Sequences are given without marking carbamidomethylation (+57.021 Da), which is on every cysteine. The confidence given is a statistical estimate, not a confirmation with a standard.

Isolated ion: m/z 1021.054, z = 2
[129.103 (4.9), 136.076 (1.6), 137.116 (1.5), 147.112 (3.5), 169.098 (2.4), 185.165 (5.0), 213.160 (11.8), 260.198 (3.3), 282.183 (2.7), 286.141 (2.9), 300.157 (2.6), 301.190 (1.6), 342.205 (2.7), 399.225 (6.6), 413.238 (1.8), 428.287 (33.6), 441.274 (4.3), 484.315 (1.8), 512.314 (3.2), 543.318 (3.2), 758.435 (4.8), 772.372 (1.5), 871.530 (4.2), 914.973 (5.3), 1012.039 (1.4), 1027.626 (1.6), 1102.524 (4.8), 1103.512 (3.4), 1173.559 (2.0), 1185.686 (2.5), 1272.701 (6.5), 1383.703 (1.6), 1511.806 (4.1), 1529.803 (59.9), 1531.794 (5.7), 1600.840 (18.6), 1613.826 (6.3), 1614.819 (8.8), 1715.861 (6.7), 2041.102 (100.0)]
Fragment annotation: y1 +K at 147.112 | y2 +I at 260.198 | y4 +PA at 428.287 | y5 +D at 543.318 | y7 +SK at 758.435 | y8 +I at 871.530 | y10 +GV at 1027.626 | y12 +GT at 1185.686 | y13 +S at 1272.701 | y15 +PC at 1529.803 | y16 +A at 1600.840 | y17 +D at 1715.861 | y18^2 +L at 914.973 | b2 +VL at 213.160 | b4 +LD at 441.274 | b5 +A at 512.314 | b16 at 1613.826 | y1-18 at 129.103 | y15-18 at 1511.806 | a2 at 185.165 | a5 at 484.315 | precursor-18^2 at 1012.039 | precursor at 2041.102 | int AP at 169.098 | int PAI at 282.183 | int LDA at 300.157 | int LLD at 342.205 | int LLDA at 413.238 | b16 M+1 at 1614.819
Matches:
1. VLLDAPCSGTGVISKDPAIK (confidence 99%)
Mods: only the fixed ones
Molecular formula: C89H153N23O29S
Theoretical neutral mass: 2040.0925 Da
Matched intensity: 91%
From protein: NOP2 nucleolar protein (NOP2, A0A8V0ZNS4)
Observed mass: 2040.093 Da
Order not fixed by the main ion series: V1-L2, P6-C7, G9-T10, G11-V12, S14-K15, P17-A18

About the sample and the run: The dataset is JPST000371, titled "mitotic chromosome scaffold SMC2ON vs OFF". The sample under study is from Gallus gallus. The sample: material: mitotic chromosome scaffold; silac mix: SMC2 on versus SMC2 off. The sample was digested using trypsin. Recorded on LTQ Orbitrap Velos.